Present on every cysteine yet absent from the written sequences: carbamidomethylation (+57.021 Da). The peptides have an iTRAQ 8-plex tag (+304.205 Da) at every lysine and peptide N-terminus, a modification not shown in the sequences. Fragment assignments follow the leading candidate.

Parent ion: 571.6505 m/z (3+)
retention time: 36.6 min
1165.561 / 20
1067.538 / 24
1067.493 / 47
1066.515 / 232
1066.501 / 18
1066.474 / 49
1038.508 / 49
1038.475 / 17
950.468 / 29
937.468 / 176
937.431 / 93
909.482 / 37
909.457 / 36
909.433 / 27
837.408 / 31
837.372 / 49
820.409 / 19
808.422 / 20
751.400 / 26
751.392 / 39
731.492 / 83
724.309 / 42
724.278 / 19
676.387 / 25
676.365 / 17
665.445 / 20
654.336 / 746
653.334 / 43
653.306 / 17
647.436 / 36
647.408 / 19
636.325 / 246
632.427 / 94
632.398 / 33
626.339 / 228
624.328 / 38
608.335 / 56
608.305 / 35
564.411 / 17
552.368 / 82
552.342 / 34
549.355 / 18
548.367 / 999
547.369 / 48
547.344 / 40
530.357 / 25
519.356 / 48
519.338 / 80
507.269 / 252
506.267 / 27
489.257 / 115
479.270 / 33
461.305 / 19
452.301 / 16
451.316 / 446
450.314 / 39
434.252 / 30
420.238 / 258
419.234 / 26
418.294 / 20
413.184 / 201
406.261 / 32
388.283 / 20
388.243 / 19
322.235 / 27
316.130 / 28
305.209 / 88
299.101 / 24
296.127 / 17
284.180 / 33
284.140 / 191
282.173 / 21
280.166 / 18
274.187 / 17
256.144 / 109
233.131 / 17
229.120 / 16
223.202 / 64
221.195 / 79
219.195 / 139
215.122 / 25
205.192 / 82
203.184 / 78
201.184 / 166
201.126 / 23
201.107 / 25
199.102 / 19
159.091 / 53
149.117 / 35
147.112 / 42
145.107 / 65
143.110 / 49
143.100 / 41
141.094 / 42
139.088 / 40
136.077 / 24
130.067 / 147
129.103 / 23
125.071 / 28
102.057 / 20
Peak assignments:
451.32,y1+ +K
548.37,y2+ +P
647.44,y3+ +V
420.24,b1+ +D
507.27,b2+ +S
654.34,b3+ +F
751.39,b4+ +P
937.47,b5+ +W
1066.52,b6+ +E
530.36,y2-H2O+
489.26,b2-H2O+
636.33,b3-H2O+
479.27,a2+
626.34,a3+
1038.51,a6+
256.14,int. PW-CO
284.14,int. PW
316.13,int. WE
159.09,immonium W
305.21,tag ion
Possible peptides:
1. DSFPWEVPK (confidence 0.99)
Molecular formula: C67[13C]14H121N17[15N]2O21
Theoretical neutral mass: 1711.9395 Da
Error: -5.7 ppm
Backbone bonds with an ion: 8 of 8
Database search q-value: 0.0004
From protein: S-adenosylmethionine synthase (MAT2A, A0ABI7W138)
Species: Felis catus
Observed mass: 1711.930 Da

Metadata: Sample: Felis catus. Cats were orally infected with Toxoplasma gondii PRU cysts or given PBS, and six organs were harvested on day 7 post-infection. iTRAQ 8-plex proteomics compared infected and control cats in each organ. Conditions of this sample: time: 7 days post-infection. The digest was prepared with trypsin. The spectra were recorded on TripleTOF 5600.